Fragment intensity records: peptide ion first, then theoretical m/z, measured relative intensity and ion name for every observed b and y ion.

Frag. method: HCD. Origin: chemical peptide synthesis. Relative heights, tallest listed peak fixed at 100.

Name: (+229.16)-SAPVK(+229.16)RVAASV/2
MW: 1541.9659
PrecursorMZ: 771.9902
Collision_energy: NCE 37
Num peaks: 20
205.118 5 y2
317.202 100 b1
388.239 99 b2
471.313 11 b5^2
480.314 4 y7^2
485.292 6 b3
549.363 49 b6^2
578.374 45 y9^2
584.361 11 b4
598.898 19 b7^2
602.362 14 y6
613.893 32 y10^2
634.416 46 b8^2
669.935 51 b9^2
713.451 62 b10^2
941.618 7 b5
959.620 10 y7
1058.688 5 y8
1155.741 85 y9
1226.778 35 y10

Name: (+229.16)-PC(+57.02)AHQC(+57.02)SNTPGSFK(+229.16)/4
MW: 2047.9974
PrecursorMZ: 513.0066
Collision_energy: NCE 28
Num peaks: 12
262.176 24 y2^2
305.692 4 y3^2
376.276 100 y1
382.729 42 y5^2
487.254 2 b2
523.344 51 y2
592.761 12 b8^2
610.376 24 y3
643.284 56 b9^2
667.398 40 y4
720.322 32 b11^2
763.838 29 b12^2

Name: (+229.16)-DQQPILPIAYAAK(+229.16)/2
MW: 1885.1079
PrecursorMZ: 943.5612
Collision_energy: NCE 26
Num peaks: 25
345.197 27 b1
376.276 28 y1
447.313 23 y2
473.256 25 b2
481.797 1 y7^2
518.350 19 y3
538.339 1 y8^2
601.314 100 b3
643.408 3 y10^2
681.413 12 y4
698.367 5 b4
752.450 14 y5
771.466 1 y12^2
811.451 26 b5
924.535 66 b6
962.587 70 y7
1075.671 11 y8
1134.672 5 b8
1188.755 2 y9
1205.709 4 b9
1285.808 37 y10
1368.772 3 b10
1413.867 4 y11
1439.810 3 b11
1541.925 2 y12